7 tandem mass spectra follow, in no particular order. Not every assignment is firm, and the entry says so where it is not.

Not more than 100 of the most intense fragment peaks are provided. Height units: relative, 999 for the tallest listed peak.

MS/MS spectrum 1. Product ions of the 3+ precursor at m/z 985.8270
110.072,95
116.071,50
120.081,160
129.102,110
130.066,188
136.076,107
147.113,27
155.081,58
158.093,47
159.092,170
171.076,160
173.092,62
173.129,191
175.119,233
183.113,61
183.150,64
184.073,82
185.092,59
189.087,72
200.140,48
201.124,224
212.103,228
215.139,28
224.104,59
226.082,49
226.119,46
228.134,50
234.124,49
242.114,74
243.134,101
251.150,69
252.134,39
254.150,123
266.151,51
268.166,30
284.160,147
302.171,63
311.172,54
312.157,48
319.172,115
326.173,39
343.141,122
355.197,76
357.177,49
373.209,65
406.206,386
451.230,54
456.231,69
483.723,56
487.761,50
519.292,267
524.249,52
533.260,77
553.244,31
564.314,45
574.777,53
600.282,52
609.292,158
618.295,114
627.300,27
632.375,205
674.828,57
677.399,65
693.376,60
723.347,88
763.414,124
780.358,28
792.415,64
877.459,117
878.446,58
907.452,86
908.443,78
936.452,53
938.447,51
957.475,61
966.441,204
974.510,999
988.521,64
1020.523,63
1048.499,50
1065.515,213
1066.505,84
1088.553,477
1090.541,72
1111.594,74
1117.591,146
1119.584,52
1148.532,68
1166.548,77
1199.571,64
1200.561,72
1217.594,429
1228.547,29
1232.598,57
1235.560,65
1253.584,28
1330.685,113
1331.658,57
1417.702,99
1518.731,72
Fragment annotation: 110.072: Imm-H, 155.081: int AT-H2O, 158.093: y1-NH3, 159.092: Imm-W, 171.076: int TS-H2O, 173.092: int AT, 173.129: int VT-CO, 175.119: y1, 183.113: int VT-H2O, 189.087: int TS, 201.124: int VT, 212.103: int NP, 215.139: int TL, 243.134: int LE, 254.150: b3-H2O, 284.160: int TSL-H2O, 302.171: int TSL, 319.172: y3, 343.141: int PNM, 357.177: int LEN, 373.209: y7-H2O^2, 406.206: y4, 451.230: int LE(me)GH, 456.231: int PNML, 483.723: b9^2, 487.761: y9^2, 519.292: y5, 524.249: b10-H2O^2, 533.260: b10^2, 574.777: b11-H2O^2, 609.292: b6, 618.295: b12-H2O^2, 627.300: b12^2, 632.375: y6, 674.828: b13-H2O^2, 723.347: b7, 763.414: y7, 780.358: b8, 877.459: y8, 938.447: a9, 957.475: y9-NH3, 966.441: b9, 974.510: y9, 1048.499: b10-NH3, 1065.515: b10, 1088.553: y10, 1148.532: b11-H2O, 1166.548: b11, 1199.571: y11-H2O, 1200.561: y11-NH3, 1217.594: y11, 1235.560: b12-H2O, 1253.584: b12, 1330.685: y12, 1417.702: y13
Candidate peptides: {"GTLE(me)GHNGWVTSLATSLENPNMLLSGSR": "tentative, 60%"}

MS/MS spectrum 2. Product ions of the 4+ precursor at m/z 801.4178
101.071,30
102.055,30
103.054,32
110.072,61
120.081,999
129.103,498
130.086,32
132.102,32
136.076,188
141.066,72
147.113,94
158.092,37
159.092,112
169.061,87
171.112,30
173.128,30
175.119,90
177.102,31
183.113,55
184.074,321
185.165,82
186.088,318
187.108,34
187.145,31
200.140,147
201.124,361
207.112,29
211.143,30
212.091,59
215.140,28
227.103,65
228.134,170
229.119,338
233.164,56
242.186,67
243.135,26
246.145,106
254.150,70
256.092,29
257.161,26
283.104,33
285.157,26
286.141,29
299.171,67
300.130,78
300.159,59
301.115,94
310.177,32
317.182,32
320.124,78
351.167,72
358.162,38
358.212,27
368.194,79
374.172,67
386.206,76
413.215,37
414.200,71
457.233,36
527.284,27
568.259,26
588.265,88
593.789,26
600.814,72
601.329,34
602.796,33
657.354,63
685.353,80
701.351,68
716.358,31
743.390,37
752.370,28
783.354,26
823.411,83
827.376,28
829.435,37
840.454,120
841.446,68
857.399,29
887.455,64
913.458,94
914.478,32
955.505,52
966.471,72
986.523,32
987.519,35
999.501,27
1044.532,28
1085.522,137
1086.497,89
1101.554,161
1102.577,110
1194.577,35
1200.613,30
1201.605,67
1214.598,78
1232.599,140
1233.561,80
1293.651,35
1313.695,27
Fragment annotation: 101.071: Imm-Q, 102.055: Imm-E, 120.081: Imm-F, 132.102: y1, 186.088: int GGA, 201.124: a2, 228.134: y2-H2O, 229.119: b2, 246.145: y2, 285.157: int VGGA, 286.141: int IDG, 299.171: y3-H2O, 300.130: int NAN, 300.159: b3, 317.182: y3, 320.124: int DGF, 368.194: int KEQ-H2O, 374.172: int PEF, 386.206: int KEQ, 413.215: y4-H2O, 414.200: y4-NH3, 457.233: b8^2, 527.284: y5-NH3, 588.265: int PEFVD, 657.354: a6, 685.353: b6, 701.351: int PEFVDI, 783.354: b7-NH3, 913.458: b8, 1085.522: b10, 1232.599: b11
Candidate peptides: {"DLAKEQDIDGFLVGGASLKPEFVDIINANL at M+1": "tentative, 60%", "DLAKEQDIDGFLVGGASLKPEFVDIIN(deam)ANL": "speculative, 30%"}
Deamidation and a 13C precursor both add about 1 Da.

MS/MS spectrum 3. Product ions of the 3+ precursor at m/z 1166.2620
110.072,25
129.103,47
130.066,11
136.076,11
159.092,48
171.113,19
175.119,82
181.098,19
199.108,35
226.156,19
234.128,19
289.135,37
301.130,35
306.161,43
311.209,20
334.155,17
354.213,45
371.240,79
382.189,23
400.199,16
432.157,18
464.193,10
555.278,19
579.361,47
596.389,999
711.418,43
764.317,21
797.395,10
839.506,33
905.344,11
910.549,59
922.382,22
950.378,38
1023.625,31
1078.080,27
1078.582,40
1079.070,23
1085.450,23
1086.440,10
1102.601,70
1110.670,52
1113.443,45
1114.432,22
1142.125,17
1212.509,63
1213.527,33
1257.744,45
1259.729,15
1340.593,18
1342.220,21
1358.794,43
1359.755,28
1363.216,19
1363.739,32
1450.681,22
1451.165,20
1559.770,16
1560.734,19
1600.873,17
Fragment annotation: 110.072: Imm-H, 136.076: Imm-Y, 159.092: Imm-W, 171.113: int PT-CO, 175.119: y1, 181.098: int PT-H2O, 199.108: int PT, 226.156: int KP, 301.130: int YH, 306.161: a2, 334.155: b2, 354.213: y3-NH3, 371.240: y3, 400.199: int HYV, 464.193: int YHY, 555.278: int PTLQD, 579.361: y5-NH3, 596.389: y5, 711.418: y6, 839.506: y7, 910.549: y8, 922.382: a7, 950.378: b7, 1023.625: y9, 1078.080: y19^2, 1078.582: y19^2 M+1, 1085.450: a8, 1110.670: y10, 1113.443: b8, 1142.125: y20^2, 1212.509: b9, 1257.744: y11, 1340.593: b10, 1358.794: y12, 1600.873: y14
Candidate peptides: {"WFDSNYHYVKPTLQDNQTFSLAKDPKPVR at M+2": "good, 95%"}

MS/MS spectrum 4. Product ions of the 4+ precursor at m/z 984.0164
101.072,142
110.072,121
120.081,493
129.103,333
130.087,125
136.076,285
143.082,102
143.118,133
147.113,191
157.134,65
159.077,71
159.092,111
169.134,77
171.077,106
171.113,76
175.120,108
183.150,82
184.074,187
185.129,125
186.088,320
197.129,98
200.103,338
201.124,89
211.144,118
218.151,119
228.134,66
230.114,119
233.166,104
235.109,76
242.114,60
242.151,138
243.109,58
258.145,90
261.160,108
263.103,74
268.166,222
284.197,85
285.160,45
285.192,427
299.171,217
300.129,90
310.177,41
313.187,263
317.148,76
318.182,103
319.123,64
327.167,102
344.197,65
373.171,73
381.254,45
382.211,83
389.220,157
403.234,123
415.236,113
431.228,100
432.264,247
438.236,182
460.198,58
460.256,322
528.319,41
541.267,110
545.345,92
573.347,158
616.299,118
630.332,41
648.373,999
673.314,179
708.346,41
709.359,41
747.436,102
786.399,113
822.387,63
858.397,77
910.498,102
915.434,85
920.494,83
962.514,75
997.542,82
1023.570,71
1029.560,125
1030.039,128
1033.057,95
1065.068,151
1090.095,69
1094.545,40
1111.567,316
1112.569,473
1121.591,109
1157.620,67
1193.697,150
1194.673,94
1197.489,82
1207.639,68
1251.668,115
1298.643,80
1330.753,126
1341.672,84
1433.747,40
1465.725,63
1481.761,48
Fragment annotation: 101.072: Imm-Q, 110.072: Imm-H, 120.081: Imm-F, 129.103: y1-H2O, 130.087: y1-NH3, 136.076: Imm-Y, 143.082: b2, 147.113: y1, 200.103: b3, 201.124: y2-NH3, 218.151: y2, 228.134: int GLG, 230.114: int TAG, 242.151: int AGL, 243.109: int GGQ, 268.166: int PLG, 284.197: int GII, 285.192: a4, 299.171: int AGLG, 300.129: int GGGQ, 313.187: b4, 317.148: int STAG, 318.182: int GLF, 389.220: int AGLF, 431.228: int PLGY, 432.264: a5, 438.236: y4, 460.256: b5, 545.345: a6, 573.347: b6, 648.373: y6, 747.436: y7, 910.498: y8, 997.542: y19-CH4SO^2, 1029.560: y19^2, 1065.068: y20^2, 1121.591: y21^2, 1193.697: y11, 1207.639: y23^2, 1330.753: y12
Candidate peptides: {"AAGLFISTAGLGGGQESTAIAAM(ox)STLAHHGIIYVPLGYAK at M+2": "fair, 80%", "AAGLFISTAGLGGGQ(deam)ESTAIAAM(ox)STLAHHGIIYVPLGYAK at M+1": "speculative, 5%"}
Deamidation and a 13C precursor both add about 1 Da.

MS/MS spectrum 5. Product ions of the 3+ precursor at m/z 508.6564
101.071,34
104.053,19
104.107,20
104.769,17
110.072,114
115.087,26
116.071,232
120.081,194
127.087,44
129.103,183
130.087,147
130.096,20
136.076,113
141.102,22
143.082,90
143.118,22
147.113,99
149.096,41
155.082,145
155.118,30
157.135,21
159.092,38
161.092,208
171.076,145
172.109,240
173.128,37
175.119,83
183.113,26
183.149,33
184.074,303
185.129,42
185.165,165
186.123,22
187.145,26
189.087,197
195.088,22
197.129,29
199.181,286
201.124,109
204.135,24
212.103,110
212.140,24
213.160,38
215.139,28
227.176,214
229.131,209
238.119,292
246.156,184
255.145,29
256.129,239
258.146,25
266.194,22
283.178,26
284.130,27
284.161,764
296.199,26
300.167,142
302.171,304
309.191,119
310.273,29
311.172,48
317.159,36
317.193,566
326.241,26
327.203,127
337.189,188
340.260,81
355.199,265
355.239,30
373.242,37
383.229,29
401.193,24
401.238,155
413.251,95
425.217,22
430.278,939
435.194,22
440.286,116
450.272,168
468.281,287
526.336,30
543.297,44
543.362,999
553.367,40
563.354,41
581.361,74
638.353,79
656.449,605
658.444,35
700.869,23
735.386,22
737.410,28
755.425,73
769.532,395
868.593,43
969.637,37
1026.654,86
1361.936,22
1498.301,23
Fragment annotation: 127.087: int PG-CO, 155.082: int PG, 157.135: int LA-CO, 161.092: a2, 171.076: b2-H2O, 172.109: y1-NH3, 173.128: int TV-CO, 183.113: int TV-H2O, 185.129: int LA, 185.165: int LV-CO, 187.145: int TL-CO, 189.087: b2, 197.129: int VP, 199.181: int LI-CO, 201.124: int TV, 213.160: int LV, 215.139: int TL, 227.176: int LI, 229.131: y2-NH3, 238.119: int PGT-H2O, 246.156: y2, 256.129: int PGT, 258.146: int GTV, 284.161: b3-H2O, 300.167: y3-NH3, 302.171: b3, 317.193: y3, 326.241: int VLI, 340.260: int LIL, 355.199: int VPGT, 373.242: a4, 383.229: b4-H2O, 401.238: b4, 413.251: y4-NH3, 430.278: y4, 468.281: int PGTVL, 526.336: y5-NH3, 543.362: y5, 553.367: y11-H2O^2, 638.353: b7-H2O, 656.449: y6, 737.410: b8-H2O, 755.425: b8, 769.532: y7, 868.593: y8, 969.637: y9, 1026.654: y10
Candidate peptides: {"STLVPGTVLILLAGR(me)": "fair, 65%"}

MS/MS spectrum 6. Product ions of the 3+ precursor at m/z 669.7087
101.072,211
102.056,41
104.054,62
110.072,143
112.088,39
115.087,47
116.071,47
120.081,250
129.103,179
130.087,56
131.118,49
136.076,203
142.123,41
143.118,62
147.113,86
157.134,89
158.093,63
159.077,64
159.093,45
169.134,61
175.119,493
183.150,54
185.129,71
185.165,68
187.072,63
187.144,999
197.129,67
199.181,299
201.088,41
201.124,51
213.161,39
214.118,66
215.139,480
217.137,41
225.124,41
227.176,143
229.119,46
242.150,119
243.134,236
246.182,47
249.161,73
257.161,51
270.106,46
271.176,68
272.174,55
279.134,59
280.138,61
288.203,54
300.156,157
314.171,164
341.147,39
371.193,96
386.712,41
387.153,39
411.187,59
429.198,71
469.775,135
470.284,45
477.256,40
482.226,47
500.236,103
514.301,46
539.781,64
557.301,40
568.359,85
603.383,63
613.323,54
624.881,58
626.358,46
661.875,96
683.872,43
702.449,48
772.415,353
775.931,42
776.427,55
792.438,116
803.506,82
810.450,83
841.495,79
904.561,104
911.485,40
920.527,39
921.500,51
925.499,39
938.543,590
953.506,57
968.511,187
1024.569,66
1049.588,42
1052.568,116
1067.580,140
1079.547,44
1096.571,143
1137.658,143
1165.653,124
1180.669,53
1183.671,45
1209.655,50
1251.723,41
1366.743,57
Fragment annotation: 102.056: Imm-E, 112.088: Imm-R-NH3, 129.103: y1-H2O, 130.087: y1-NH3, 147.113: y1, 187.144: a2, 197.129: b2-H2O, 215.139: b2, 300.156: int AID, 314.171: int LEA, 371.193: int AIDA, 429.198: int EAID, 469.775: y8^2, 626.358: y11^2, 683.872: y12^2, 775.931: y14^2, 776.427: y14^2 M+1, 841.495: y7, 920.527: y8-H2O, 938.543: y8, 1067.580: y9, 1180.669: y10, 1366.743: y12
Candidate peptides: {"TLLEAIDAIEPPKRPTDK": "firm, 99%"}

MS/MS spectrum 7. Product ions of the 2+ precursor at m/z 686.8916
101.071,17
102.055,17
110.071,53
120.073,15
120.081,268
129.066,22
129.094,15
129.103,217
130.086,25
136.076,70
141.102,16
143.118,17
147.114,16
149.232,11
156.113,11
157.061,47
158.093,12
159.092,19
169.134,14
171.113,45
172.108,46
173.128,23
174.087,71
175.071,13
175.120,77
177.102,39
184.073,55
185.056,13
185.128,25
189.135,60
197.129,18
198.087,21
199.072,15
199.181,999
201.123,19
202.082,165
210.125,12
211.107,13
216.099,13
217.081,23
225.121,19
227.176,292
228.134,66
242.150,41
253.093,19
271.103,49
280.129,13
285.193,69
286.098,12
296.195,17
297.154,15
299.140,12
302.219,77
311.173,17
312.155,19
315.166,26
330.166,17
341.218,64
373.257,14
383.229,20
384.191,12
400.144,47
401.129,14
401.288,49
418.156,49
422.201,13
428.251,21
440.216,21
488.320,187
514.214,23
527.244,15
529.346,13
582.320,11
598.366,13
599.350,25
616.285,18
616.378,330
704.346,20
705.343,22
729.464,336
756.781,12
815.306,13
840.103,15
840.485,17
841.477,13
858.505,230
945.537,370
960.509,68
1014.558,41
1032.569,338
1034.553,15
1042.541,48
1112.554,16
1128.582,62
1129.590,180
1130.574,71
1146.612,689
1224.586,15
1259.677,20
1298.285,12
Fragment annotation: 101.071: Imm-Q, 102.055: Imm-E, 157.061: int SS-H2O, 172.108: y1-NH3, 174.087: int NS-CO, 175.071: int SS, 184.073: int NS-H2O, 189.135: y1, 198.087: int QS-H2O, 199.072: int SE-H2O, 199.181: a2, 202.082: int NS, 216.099: int QS, 217.081: int SE, 227.176: b2, 228.134: int IN, 242.150: int IQ, 285.193: y2-NH3, 297.154: int INS-H2O, 302.219: y2, 312.155: int SEI-H2O, 315.166: int INS, 330.166: int SEI, 341.218: b3, 401.288: y3, 418.156: int NSSE, 428.251: b4, 488.320: y4, 598.366: y5-H2O, 599.350: y5-NH3, 616.378: y5, 729.464: y6, 841.477: y7-NH3, 858.505: y7, 945.537: y8, 1014.558: y9-H2O, 1032.569: y9, 1129.590: y10-NH3, 1146.612: y10
Candidate peptides: {"LINSSEIQSVLR(me)": "good, 90%"}

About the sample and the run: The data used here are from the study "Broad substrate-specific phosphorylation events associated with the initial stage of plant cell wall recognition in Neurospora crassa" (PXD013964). The sample material stems from Neurospora crassa. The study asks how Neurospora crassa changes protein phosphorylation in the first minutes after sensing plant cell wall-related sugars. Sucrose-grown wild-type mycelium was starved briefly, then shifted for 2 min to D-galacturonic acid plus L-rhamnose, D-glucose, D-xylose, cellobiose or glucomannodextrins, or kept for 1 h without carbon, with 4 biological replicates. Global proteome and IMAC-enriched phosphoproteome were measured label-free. Sample conditions: strain: FGSC 2489; genotype: wild type; medium: Vogel's salts, pre-grown on 2% sucrose; treatment: D-galacturonic acid + L-rhamnose; dose: 1 mM each; time: 2 minute. Digestion protease: trypsin. Instrument used: Q Exactive.